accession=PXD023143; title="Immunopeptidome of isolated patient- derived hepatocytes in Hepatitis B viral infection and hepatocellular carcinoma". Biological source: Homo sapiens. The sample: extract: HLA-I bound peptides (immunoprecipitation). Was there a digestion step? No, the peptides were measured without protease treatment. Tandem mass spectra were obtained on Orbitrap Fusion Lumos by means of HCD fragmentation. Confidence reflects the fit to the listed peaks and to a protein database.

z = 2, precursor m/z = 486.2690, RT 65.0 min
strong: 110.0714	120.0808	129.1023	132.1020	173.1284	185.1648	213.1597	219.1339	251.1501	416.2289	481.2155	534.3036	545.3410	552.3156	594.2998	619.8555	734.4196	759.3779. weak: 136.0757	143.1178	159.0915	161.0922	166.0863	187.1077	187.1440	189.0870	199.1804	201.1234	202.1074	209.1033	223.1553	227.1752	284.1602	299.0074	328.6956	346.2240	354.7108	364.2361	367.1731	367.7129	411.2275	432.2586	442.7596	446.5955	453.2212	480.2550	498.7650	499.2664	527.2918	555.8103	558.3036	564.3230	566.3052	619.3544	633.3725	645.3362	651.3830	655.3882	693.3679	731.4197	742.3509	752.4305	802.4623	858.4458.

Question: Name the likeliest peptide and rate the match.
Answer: LVNSAAHLF [99%]

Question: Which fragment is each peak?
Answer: imm H = 110.0714 | imm F = 120.0808 | y1 = 166.0863 | a2 = 185.1648 | b2 = 213.1597 | SAAH internal = 367.1731 | y3 = 416.2289 | y5 = 558.3036 | y6 = 645.3362 | b7 = 693.3679 | y7-NH3 = 742.3509 | y7 = 759.3779 | y8 = 858.4458

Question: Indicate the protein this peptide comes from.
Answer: Stearoyl-CoA desaturase (SCD, O00767), residues 263 to 271.